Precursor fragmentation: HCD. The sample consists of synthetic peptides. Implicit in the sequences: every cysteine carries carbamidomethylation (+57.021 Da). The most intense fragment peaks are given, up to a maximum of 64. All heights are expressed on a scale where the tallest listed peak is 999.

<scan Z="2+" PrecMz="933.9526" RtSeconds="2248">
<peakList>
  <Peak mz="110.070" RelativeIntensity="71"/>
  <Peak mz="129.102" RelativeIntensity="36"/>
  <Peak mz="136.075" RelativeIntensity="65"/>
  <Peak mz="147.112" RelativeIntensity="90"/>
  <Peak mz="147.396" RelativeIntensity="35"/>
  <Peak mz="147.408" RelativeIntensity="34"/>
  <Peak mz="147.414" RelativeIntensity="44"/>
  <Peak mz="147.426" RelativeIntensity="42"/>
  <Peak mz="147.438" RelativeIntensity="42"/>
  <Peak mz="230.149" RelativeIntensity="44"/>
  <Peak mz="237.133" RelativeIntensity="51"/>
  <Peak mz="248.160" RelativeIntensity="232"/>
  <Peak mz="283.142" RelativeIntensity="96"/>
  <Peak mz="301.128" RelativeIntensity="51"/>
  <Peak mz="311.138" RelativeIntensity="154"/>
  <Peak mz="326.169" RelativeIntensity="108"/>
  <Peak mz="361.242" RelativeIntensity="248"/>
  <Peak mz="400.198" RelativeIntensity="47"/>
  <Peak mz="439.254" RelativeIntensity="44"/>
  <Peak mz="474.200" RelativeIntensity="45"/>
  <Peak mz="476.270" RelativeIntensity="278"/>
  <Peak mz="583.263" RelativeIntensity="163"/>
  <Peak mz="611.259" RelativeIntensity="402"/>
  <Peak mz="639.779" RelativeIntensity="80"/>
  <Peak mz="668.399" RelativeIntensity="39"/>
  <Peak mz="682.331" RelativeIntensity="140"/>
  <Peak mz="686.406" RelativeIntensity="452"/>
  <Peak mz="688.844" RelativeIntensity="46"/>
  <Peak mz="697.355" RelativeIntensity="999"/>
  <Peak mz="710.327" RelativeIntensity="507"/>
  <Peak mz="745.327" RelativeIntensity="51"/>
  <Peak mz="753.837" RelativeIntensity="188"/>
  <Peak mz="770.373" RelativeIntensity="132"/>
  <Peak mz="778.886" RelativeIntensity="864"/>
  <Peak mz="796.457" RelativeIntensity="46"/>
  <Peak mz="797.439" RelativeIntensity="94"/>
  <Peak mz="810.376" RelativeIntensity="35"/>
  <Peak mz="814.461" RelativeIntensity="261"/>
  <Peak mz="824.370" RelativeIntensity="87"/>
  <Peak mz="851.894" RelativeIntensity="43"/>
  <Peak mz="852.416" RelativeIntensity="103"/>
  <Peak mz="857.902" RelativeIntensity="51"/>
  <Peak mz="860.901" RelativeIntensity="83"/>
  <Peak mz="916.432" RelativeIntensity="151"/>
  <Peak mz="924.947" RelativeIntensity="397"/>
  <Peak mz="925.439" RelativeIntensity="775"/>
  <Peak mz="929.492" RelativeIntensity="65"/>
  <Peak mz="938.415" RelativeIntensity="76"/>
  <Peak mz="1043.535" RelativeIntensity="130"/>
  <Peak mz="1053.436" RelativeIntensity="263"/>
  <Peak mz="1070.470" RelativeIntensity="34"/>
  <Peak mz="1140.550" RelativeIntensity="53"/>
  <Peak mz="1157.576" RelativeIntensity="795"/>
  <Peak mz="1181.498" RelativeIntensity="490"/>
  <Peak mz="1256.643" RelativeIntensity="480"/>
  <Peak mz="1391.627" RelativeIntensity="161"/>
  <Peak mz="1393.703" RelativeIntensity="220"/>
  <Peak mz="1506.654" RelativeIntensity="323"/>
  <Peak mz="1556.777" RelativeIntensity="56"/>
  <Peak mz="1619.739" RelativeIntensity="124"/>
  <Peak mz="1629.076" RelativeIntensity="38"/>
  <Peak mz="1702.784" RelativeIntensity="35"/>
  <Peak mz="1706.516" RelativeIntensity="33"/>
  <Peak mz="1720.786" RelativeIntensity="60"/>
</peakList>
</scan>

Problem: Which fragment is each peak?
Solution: 110.070 is imm H | 129.102 is y1-H2O | 136.075 is imm Y | 147.112 is y1 | 230.149 is y2-H2O | 237.133 is int(HV) | 248.160 is y2 | 283.142 is a2 | 301.128 is int(YH) | 311.138 is b2 | 326.169 is int(PID) | 361.242 is y3 | 400.198 is int(YHV) | 439.254 is int(PIDL) | 474.200 is b3 | 476.270 is y4 | 583.263 is a4 | 611.259 is b4 | 639.779 is b10++ | 668.399 is y6-H2O | 682.331 is a5 | 686.406 is y6 | 688.844 is y12-NH3++ | 697.355 is y12++ | 710.327 is b5 | 745.327 is b12-NH3++ | 753.837 is b12++ | 770.373 is y13-NH3++ | 778.886 is y13++ | 796.457 is y7-H2O | 797.439 is y7-NH3 | 810.376 is b13++ | 814.461 is y7 | 824.370 is b6 | 851.894 is b14-H2O++ | 852.416 is y14++ | 860.901 is b14++ | 924.947 is prec-H2O++ | 925.439 is prec-NH3++ | 929.492 is y8 | 938.415 is b7 | 1043.535 is y9 | 1053.436 is b8 | 1140.550 is y10-NH3 | 1157.576 is y10 | 1181.498 is b9 | 1256.643 is y11 | 1391.627 is b11 | 1393.703 is y12 | 1506.654 is b12 | 1556.777 is y13 | 1619.739 is b13 | 1702.784 is b14-H2O | 1720.786 is b14

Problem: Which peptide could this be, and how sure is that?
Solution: YFYHVNNDQPIDLTK
Match confidence: almost certain, 99%

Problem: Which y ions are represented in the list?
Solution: y1, y2, y3, y4, y6, y7, y8, y9, y10, y11, y12, y13 and y14.

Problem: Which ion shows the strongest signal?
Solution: m/z 697.355 is y12++: the last 12 residues (HVNNDQPIDLTK), charge 2+.

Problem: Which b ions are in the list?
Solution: b2, b3, b4, b5, b6, b7, b8, b9, b10, b11, b12, b13 and b14.

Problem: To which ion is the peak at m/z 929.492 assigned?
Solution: At m/z 929.492 the ion is y8, which denotes the last 8 residues (DQPIDLTK), charge 1+.